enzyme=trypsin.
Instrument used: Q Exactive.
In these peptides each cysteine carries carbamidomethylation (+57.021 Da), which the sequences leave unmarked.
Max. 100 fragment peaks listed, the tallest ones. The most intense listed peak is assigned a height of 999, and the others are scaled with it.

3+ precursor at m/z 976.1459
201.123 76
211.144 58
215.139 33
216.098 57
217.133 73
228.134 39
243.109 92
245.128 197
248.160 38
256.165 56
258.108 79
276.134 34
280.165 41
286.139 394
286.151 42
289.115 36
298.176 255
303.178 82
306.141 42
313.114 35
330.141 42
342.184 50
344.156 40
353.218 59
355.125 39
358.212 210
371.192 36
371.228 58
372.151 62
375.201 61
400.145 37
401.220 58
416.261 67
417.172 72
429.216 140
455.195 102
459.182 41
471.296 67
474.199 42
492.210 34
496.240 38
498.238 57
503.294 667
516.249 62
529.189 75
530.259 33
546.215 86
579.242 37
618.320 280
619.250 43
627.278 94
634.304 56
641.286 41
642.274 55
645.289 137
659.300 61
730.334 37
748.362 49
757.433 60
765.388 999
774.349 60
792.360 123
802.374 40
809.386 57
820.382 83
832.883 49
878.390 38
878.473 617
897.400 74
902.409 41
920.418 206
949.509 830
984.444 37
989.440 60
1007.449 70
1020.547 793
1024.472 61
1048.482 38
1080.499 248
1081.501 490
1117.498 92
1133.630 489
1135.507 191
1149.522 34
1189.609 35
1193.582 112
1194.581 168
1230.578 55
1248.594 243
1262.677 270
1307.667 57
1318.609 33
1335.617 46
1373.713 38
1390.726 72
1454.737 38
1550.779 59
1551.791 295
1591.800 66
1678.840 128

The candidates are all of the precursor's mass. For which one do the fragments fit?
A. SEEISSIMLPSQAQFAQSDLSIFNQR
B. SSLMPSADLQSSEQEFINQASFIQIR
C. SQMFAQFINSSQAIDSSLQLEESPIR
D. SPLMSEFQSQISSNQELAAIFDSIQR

Selected: D, SPLMSEFQSQISSNQELAAIFDSIQR. Match counts for b and y ions: 1 for A, 3 for B, 2 for C and 23 for D.

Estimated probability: 99%
Peak annotations: 201.123 is int(IS), 211.144 is int(PL), 216.098 is int(QS), 243.109 is int(NQ), 256.165 is int(LAA), 258.108 is int(QE), 276.134 is int(FQ), 280.165 is b3-H2O, 286.151 is y2-NH3, 289.115 is int(SSN), 298.176 is b3, 303.178 is y2, 330.141 is int(SNQ), 342.184 is int(PLM), 344.156 is int(QSQ), 371.192 is int(QEL), 372.151 is int(NQE), 401.220 is a4, 416.261 is y3, 417.172 is int(SSNQ), 429.216 is b4, 459.182 is int(SNQE), 492.210 is int(SEFQ), 498.238 is b5-H2O, 503.294 is y4, 516.249 is b5, 618.320 is y5, 627.278 is b6-H2O, 645.289 is b6, 748.362 is y6-NH3, 765.388 is y6, 774.349 is b7-H2O, 792.360 is b7, 878.473 is y7, 902.409 is b8-H2O, 920.418 is b8, 949.509 is y8, 989.440 is b9-H2O, 1007.449 is b9, 1020.547 is y9, 1117.498 is b10-H2O, 1133.630 is y10, 1135.507 is b10, 1230.578 is b11-H2O, 1248.594 is b11, 1262.677 is y11, 1335.617 is b12, 1373.713 is y12-NH3, 1390.726 is y12, 1591.800 is y14, 1678.840 is y15